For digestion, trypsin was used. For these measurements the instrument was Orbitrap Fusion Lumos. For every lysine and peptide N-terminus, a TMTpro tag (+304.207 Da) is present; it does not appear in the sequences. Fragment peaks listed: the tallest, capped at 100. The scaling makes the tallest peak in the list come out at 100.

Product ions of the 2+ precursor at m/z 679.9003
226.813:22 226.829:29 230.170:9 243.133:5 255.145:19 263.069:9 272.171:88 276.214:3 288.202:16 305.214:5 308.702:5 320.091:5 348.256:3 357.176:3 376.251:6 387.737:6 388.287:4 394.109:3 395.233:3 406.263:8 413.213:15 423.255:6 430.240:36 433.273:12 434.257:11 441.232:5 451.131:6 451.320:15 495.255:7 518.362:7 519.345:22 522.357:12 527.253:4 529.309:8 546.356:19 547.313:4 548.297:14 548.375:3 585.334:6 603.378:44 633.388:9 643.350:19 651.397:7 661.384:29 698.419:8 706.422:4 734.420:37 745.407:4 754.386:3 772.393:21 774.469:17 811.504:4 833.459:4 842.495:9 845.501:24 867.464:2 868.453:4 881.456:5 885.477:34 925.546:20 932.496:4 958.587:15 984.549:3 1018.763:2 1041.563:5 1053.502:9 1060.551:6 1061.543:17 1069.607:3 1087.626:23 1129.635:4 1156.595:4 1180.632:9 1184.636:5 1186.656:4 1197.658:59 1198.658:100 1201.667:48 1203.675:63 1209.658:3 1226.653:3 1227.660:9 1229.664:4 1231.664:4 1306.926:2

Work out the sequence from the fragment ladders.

Precursor m/z 679.9003 at 2+ works out to 1357.786 Da neutral mass.

Starting from water plus a proton (19.018), the y series reads from the C-terminus:
y2 272.171: +253.153 = a gap that fits P + R (order open)
y ion 585.334: +313.163 = a stretch of undetermined residues
y ion 698.419: +113.085 = L/I
y ion 811.504: +113.085 = L/I
y ion 925.546: +114.042 = N
The whole peptide (MH+) lies 433.25 above the last y ion, matching E with the terminal +304.21

The b ions, taken from the N-terminus, build up from a proton (1.007):
b1 434.257: +433.250 = E with the terminal +304.21
b2 548.297: +114.040 = N
b3 661.384: +113.087 = L/I
b4 774.469: +113.085 = L/I
b5 845.501: +71.032 = A
b6 958.587: +113.086 = L/I
b7 1087.626: +129.039 = E
End of the b ladder to MH+ - H2O: 253.16 = a gap that fits P + R (order open)

Together the steps give ENLLALE<gap 253.153>, with each open stretch written as its mass. I and L are not distinguished.

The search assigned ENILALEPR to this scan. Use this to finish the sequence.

- PR: calculated 253.154, observed 253.153
Calculated mass 1357.789 Da; observed 1357.786 Da.

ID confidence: 99%
What each peak is: [(255.145, "y2-NH3"), (272.171, "y2"), (305.214, "cleaved tag"), (434.257, "b1"), (548.297, "b2"), (585.334, "y5"), (633.388, "a3"), (661.384, "b3"), (698.419, "y6"), (774.469, "b4"), (811.504, "y7"), (845.501, "b5"), (925.546, "y8"), (958.587, "b6"), (1087.626, "b7")]
Probable second peptide in the scan: AGLGMM(ox)DGVLENVPSAR (3+), giving y4 430.240, b2 433.273, y5 529.309, b3 546.356, b4 603.378, y6 643.350, b5 734.420, y7 772.393, b6 881.456, y8 885.477, y9 984.549, y10 1041.563, b8 1053.502, y11 1156.595